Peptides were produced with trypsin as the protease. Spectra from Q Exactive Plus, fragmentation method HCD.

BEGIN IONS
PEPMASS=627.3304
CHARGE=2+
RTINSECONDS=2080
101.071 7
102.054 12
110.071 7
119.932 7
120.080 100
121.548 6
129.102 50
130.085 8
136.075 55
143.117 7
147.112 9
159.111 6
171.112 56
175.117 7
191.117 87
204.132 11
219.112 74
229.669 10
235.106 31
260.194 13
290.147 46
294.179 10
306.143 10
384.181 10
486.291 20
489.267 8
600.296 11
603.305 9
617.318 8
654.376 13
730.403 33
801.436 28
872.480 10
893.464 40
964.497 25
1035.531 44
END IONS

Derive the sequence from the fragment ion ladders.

For the precursor at m/z 627.3304 in charge state 2+, the neutral mass is 1252.646 Da.

For the y series, read from the C-terminus and start from water plus a proton (19.018):
y1 147.112: +128.094 = K
y2 260.194: +113.082 = L/I
y4 489.267: +229.073 = perhaps D + N (order unknown)
y5 617.318: +128.051 = Q
y6 730.403: +113.085 = L/I
y7 893.464: +163.061 = Y
y8 964.497: +71.033 = A
y9 1035.531: +71.034 = A
MH+ minus the last y ion: 218.12 = perhaps A + F (order unknown)

Stepping through the b ions from the N-terminus, beginning from a proton (1.007):
b2 219.112: +218.105 = perhaps A + F (order unknown)
b3 290.147: +71.035 = A

Result: [gap 218.105]AAYLQ[gap 229.073]LK, incomplete where a mass is shown. L is written for L/I.

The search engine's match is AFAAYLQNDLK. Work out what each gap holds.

AF weighs 218.106, for the gap of 218.105.
ND weighs 229.070, for the gap of 229.073.
Calculated mass 1252.645 Da; observed 1252.646 Da.

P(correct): 0.99
Assignments:
immonium F: 120.080
a2: 191.117
b2: 219.112
immonium Y: 136.075
y1-H2O: 129.102
b3: 290.147
y9: 1035.531
y7: 893.464
y6: 730.403
internal AY: 235.106
y8: 964.497
y2: 260.194
y5-NH3: 600.296
internal AAY: 306.143
y1: 147.112
y1-NH3: 130.085
y5: 617.318
y4: 489.267
immonium Q: 101.071